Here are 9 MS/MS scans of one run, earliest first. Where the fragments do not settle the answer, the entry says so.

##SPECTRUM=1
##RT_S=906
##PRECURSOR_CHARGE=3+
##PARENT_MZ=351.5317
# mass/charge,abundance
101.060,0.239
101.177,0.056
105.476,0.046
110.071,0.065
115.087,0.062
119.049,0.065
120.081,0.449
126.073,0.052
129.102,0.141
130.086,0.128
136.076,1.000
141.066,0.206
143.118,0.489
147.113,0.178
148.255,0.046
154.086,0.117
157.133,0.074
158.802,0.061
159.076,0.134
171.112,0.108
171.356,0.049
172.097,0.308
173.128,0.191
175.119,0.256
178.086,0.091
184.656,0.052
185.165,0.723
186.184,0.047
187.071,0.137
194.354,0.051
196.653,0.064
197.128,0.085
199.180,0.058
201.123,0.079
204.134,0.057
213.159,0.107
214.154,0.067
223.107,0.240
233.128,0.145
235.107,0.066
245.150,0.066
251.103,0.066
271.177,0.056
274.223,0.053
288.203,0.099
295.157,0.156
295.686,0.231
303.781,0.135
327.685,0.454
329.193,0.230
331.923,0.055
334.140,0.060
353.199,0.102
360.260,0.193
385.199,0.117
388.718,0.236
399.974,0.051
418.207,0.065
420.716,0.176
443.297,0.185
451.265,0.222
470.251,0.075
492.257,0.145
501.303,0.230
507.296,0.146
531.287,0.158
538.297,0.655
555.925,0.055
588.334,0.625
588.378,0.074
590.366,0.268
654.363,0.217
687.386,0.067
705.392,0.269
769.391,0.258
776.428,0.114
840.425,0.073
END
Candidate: LVADFM[Oxidation]AK[Methyl]K
Match confidence: fairly confident
Not ruled out: n/a
Theoretical neutral mass: 1051.5736 Da | Explained intensity: 38%
Peak labels: 185.17 is a2 | 327.69 is y5^2+ | 120.08 is imm F | 705.39 is y6-CH4SO | 590.37 is y5-CH4SO | 769.39 is y6 | 388.72 is y7-CH4SO^2+ | 295.69 is y5-CH4SO^2+ | 654.36 is y5 | 360.26 is y3 | 443.30 is y4-CH4SO | 147.11 is y1 | 420.72 is y7^2+ | 507.30 is y4 | 129.10 is y1-H2O | 130.09 is y1-NH3 | 385.20 is y6^2+ | 776.43 is y7-CH4SO | 213.16 is b2 | 353.20 is y6-CH4SO^2+ | 470.25 is y8^2+ | 840.43 is y7 | 334.14 is int. ADF

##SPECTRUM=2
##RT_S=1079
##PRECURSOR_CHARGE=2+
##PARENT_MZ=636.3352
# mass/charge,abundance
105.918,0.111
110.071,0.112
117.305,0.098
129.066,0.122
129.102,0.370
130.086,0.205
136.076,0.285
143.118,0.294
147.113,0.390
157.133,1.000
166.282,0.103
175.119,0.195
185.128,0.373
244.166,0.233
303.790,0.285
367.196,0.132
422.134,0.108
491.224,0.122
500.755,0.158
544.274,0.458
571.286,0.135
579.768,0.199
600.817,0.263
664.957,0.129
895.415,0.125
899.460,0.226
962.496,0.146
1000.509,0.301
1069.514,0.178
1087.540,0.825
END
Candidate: ALSTGEK[Methyl]GFGYK
Match confidence: leaning
Not ruled out: ALSTGE[Methyl]KGFGYK [doubtful]
The doubt is over which residue is modified.
Protein's organism: Homo sapiens
Peak labels, taking the likeliest candidate: 157.13 is a2 | 1087.54 is y10 | 544.27 is y10^2+ | 147.11 is y1 | 185.13 is b2 | 129.10 is y1-H2O | 1000.51 is y9 | 136.08 is imm Y | 600.82 is y11^2+ | 244.17 is a3 | 899.46 is y8 | 130.09 is y1-NH3 | 500.76 is y9^2+ | 962.50 is b10 | 571.29 is y5 | 367.20 is y3

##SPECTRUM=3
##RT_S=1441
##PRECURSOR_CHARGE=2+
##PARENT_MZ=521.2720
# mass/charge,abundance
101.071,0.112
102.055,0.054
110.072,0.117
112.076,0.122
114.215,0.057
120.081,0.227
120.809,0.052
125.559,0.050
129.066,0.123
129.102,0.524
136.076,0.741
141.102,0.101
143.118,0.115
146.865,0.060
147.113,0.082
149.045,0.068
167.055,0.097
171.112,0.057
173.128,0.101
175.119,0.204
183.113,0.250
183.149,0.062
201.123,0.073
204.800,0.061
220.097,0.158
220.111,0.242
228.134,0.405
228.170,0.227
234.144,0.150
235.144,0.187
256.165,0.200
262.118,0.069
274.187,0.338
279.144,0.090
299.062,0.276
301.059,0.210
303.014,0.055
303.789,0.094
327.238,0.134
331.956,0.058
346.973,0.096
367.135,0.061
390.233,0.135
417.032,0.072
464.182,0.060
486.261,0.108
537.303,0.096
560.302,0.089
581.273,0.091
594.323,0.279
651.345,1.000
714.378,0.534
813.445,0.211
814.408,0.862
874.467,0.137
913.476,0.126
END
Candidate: GAVYGGFK[Formyl]SK
Match confidence: fairly confident
Not ruled out: n/a
Theoretical neutral mass: 1040.5291 Da | Explained intensity: 49% | Protein's organism: Homo sapiens
Peak labels: 651.35 is y6 | 814.41 is y7 | 136.08 is imm Y | 129.10 is y1-H2O | 228.13 is b3 | 594.32 is y5 | 120.08 is imm F | 234.14 is y2 | 390.23 is y3 | 913.48 is y8 | 129.07 is b2 | 143.12 is int. AV-CO | 101.07 is a2 | 537.30 is y4 | 147.11 is y1 | 262.12 is int. GGF | 171.11 is int. AV

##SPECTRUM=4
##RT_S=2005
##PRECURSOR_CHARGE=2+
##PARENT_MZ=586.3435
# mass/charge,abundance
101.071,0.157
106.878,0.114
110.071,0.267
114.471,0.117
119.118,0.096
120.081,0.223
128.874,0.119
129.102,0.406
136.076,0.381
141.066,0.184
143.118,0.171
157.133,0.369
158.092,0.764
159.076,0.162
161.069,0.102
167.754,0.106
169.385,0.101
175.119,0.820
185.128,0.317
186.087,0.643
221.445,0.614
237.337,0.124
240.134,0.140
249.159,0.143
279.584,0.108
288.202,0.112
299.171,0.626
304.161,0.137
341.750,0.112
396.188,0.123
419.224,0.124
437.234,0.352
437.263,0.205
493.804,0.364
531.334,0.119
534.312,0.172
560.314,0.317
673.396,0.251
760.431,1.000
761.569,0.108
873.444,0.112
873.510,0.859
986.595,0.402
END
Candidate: unassigned

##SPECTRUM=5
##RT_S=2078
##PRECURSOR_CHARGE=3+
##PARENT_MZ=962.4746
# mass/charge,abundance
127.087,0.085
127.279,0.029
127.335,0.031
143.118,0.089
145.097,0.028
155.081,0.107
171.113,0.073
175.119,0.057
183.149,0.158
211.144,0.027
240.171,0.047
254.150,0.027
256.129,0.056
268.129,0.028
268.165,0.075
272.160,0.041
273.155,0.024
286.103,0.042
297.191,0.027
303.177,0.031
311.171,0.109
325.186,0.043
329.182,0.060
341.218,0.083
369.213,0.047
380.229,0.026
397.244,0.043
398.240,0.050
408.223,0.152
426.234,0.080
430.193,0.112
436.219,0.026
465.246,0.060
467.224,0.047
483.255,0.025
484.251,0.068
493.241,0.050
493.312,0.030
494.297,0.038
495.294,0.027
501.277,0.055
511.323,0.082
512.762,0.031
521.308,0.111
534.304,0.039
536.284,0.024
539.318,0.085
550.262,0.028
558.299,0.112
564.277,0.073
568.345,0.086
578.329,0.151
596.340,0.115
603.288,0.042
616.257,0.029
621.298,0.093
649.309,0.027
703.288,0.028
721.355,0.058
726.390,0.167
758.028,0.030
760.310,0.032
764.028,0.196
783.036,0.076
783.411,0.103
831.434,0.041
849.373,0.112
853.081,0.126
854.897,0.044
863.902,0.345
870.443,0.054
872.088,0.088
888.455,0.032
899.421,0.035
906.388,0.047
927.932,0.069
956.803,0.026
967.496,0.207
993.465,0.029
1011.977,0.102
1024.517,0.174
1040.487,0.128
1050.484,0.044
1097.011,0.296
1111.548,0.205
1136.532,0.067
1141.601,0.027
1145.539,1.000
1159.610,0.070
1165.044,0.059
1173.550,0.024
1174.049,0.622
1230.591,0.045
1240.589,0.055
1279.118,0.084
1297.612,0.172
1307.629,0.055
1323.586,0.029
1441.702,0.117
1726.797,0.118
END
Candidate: no reliable match

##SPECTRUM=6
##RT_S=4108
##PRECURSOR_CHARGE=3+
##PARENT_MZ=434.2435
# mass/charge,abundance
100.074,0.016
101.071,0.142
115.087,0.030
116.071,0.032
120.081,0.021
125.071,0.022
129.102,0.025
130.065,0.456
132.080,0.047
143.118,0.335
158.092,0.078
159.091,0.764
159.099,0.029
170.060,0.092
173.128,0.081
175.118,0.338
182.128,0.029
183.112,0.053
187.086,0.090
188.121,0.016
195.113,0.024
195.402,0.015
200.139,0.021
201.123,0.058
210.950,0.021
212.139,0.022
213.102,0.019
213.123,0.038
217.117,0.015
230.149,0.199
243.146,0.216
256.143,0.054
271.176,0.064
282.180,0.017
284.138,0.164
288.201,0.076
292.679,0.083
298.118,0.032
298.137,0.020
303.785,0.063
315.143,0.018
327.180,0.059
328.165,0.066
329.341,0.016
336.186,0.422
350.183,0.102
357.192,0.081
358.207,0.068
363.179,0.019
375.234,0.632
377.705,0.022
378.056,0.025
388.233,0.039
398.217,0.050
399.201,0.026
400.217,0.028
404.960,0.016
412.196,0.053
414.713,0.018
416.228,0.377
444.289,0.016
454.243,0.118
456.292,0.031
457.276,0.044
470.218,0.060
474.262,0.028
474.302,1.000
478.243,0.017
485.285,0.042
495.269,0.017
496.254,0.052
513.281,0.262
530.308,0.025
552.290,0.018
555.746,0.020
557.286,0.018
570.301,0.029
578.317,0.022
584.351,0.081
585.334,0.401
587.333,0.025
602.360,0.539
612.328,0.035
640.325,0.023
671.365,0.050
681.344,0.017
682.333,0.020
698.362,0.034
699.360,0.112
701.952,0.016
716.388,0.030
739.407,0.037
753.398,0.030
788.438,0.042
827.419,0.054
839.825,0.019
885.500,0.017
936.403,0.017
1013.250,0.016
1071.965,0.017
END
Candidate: SK[Methyl]WPWQVSLR
Match confidence: fairly confident
Not ruled out: n/a
Theoretical neutral mass: 1299.7088 Da | Explained intensity: 68%
Peak labels: 474.30 is y4 | 159.09 is imm W | 375.23 is y3 | 602.36 is y5 | 585.33 is y5-NH3 | 416.23 is b3 | 175.12 is y1 | 513.28 is b4 | 230.15 is b2 | 284.14 is int. WP | 101.07 is imm Q | 699.36 is b5 | 350.18 is b5^2+ | 292.68 is y5-H2O^2+ | 173.13 is int. SL-CO | 584.35 is y5-H2O | 158.09 is y1-NH3 | 288.20 is y2 | 358.21 is y3-NH3 | 271.18 is y2-NH3 | 470.22 is int. WPW | 201.12 is int. SL | 256.14 is int. WP-CO | 827.42 is b6 | 183.11 is int. SL-H2O | 412.20 is int. PWQ | 496.25 is b4-NH3 | 671.37 is a5 | 398.22 is b3-H2O | 457.28 is y4-NH3 | 485.29 is a4 | 788.44 is y6 | 388.23 is a3 | 213.12 is b2-NH3 | 612.33 is int. K[Methyl]WPW | 456.29 is y4-H2O | 399.20 is b3-NH3 | 212.14 is b2-H2O | 682.33 is b5-NH3 | 315.14 is int. WQ | 885.50 is y7 | 681.34 is b5-H2O | 495.27 is b4-H2O | 188.12 is y3^2+

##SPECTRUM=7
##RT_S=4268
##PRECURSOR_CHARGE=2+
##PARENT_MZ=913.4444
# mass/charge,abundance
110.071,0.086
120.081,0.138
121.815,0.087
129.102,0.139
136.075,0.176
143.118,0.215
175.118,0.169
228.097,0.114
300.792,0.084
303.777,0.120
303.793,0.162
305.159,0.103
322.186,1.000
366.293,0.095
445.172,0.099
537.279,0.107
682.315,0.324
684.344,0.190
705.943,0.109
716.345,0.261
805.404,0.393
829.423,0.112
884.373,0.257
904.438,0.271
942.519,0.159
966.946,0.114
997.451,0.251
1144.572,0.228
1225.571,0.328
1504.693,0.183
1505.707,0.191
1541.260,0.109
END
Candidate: no reliable match

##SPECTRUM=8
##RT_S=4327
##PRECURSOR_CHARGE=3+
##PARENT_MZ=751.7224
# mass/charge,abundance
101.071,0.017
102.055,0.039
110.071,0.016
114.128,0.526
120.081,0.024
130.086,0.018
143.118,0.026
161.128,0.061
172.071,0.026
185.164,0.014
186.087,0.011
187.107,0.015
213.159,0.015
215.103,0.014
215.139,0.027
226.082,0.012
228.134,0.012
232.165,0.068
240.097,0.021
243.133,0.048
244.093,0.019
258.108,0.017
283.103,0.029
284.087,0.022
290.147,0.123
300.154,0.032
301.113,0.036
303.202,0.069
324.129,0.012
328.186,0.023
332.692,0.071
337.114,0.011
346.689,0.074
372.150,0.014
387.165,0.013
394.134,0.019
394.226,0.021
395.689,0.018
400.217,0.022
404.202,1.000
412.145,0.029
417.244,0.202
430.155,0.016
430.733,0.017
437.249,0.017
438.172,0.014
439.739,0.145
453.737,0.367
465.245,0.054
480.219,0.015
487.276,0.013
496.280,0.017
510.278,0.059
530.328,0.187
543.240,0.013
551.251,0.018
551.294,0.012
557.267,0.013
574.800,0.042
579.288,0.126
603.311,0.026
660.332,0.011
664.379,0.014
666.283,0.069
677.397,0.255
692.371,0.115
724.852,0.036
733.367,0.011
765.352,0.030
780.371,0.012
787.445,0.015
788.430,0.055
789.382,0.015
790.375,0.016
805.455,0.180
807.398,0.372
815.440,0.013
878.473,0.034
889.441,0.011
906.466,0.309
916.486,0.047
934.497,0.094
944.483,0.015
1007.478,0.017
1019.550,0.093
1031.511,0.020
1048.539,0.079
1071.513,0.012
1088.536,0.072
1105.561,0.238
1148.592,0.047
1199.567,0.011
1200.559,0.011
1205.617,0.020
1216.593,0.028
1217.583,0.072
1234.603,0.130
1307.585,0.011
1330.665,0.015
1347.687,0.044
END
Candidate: unassigned

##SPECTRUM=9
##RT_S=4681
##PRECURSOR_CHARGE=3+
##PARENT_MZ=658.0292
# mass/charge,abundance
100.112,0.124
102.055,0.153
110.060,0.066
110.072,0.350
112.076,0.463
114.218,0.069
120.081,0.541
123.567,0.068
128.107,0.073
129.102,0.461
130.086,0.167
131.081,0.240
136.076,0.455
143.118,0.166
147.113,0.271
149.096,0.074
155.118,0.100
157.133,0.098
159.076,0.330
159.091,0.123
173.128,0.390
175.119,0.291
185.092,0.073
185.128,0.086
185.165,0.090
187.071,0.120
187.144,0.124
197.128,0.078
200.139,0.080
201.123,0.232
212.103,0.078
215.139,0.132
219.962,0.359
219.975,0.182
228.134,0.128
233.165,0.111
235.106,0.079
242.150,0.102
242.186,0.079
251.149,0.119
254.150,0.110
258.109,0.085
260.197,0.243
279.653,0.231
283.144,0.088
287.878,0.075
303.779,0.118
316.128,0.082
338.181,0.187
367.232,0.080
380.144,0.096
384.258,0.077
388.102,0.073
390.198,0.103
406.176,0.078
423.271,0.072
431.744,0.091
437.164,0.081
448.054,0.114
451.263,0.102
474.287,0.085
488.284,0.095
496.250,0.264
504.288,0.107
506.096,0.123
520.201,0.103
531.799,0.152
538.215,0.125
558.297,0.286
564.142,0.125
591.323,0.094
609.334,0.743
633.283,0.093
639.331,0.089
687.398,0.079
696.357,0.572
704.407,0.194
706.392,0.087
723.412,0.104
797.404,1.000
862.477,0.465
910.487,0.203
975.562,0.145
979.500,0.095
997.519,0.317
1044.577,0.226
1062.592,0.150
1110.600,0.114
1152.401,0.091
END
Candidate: SASLHLPK[Formyl]LSITGTYDLK
Match confidence: fairly confident
Not ruled out: n/a
Theoretical neutral mass: 1971.0677 Da | Explained intensity: 59% | Protein's organism: Homo sapiens
Peak labels: 797.40 is y7 | 609.33 is b6 | 696.36 is y6 | 862.48 is b8 | 129.10 is y1-H2O | 136.08 is imm Y | 173.13 is int. SL-CO | 110.07 is imm H | 159.08 is b2 | 997.52 is y9 | 147.11 is y1 | 496.25 is b5 | 260.20 is y2 | 131.08 is a2 | 201.12 is int. SL | 1044.58 is b10-H2O | 910.49 is y8 | 338.18 is int. SLH | 130.09 is y1-NH3 | 531.80 is b10^2+ | 1062.59 is b10 | 975.56 is b9 | 215.14 is int. IT | 187.14 is int. IT-CO | 251.15 is int. LH | 1110.60 is y10 | 254.15 is int. PK[Formyl] | 390.20 is y7-H2O^2+ | 451.26 is int. SLHL | 380.14 is int. TYD | 979.50 is y9-H2O | 488.28 is b9^2+ | 591.32 is b6-H2O | 431.74 is b8^2+ | 639.33 is y5 | 706.39 is b7 | 437.16 is int. GTYD | 367.23 is int. LPK[Formyl] | 242.19 is y2-H2O | 197.13 is int. IT-H2O

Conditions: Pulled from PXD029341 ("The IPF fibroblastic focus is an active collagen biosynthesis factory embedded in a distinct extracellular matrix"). Material from Homo sapiens was analysed. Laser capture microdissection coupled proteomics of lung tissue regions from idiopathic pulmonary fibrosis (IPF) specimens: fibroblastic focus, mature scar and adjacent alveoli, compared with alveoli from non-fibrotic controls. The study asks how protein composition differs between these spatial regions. The sample: material: lung tissue, laser capture microdissected; clinical group: idiopathic pulmonary fibrosis. The peptides come from proteins digested with trypsin. The instrument was Q Exactive HF, and the fragmentation method was HCD.